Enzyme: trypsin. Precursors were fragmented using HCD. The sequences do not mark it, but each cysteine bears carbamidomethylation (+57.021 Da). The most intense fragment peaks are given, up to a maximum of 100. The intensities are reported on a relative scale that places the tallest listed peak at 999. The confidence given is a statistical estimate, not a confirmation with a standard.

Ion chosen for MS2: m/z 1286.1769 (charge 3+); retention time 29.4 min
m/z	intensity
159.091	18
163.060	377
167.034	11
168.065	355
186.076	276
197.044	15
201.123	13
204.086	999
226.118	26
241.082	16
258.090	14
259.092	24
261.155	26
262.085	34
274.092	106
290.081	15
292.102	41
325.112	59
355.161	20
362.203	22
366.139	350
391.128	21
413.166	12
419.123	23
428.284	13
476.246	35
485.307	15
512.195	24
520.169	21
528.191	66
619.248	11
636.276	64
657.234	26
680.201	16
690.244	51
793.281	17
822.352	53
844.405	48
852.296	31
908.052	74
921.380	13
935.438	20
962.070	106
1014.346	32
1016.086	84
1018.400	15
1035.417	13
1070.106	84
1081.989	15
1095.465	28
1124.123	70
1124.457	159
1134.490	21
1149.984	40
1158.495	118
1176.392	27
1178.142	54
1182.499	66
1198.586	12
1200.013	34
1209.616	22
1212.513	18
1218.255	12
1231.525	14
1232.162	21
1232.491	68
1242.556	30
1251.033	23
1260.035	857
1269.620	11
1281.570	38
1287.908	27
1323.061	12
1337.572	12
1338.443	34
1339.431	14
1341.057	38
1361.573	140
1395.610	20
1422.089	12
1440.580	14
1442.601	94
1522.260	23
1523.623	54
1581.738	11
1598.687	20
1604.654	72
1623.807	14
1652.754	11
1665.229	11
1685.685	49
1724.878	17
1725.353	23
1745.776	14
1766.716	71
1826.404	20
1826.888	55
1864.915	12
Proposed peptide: TCEECLKNVSCLWCNTNK with an N-glycan of about 1541 Da, composition not settled
Confidence in the match: fairly confident
Also possible: none close
Measured neutral mass: 3855.509 Da
Explained peaks:
m/z 159.091: imm. W
m/z 168.065: ox HexNAc-2H2O
m/z 186.076: ox HexNAc-H2O
m/z 204.086: ox HexNAc
m/z 241.082: internal EE-H2O
m/z 259.092: internal EE
m/z 261.155: y2
m/z 262.085: b2
m/z 290.081: internal CE
m/z 362.203: y3
m/z 366.139: ox HexHexNAc
m/z 391.128: b3
m/z 419.123: internal CEE
m/z 476.246: y4
m/z 520.169: b4
m/z 528.191: ox Hex2HexNAc
m/z 619.248: y5-NH3
m/z 636.276: y5
m/z 680.201: b5
m/z 793.281: b6
m/z 822.352: y6
m/z 908.052: Y2^3+
m/z 921.380: b7
m/z 935.438: y7
m/z 962.070: Y3^3+
m/z 1016.086: Y4^3+
m/z 1018.400: b8-NH3
m/z 1035.417: b8
m/z 1070.106: Y5^3+
m/z 1095.465: y8
m/z 1134.490: b9
m/z 1158.495: Y0^2+
m/z 1182.499: y9
m/z 1260.035: Y1^2+
m/z 1281.570: y10
m/z 1361.573: Y2^2+
m/z 1395.610: y11
m/z 1442.601: Y3^2+
m/z 1523.623: Y4^2+
m/z 1604.654: Y5^2+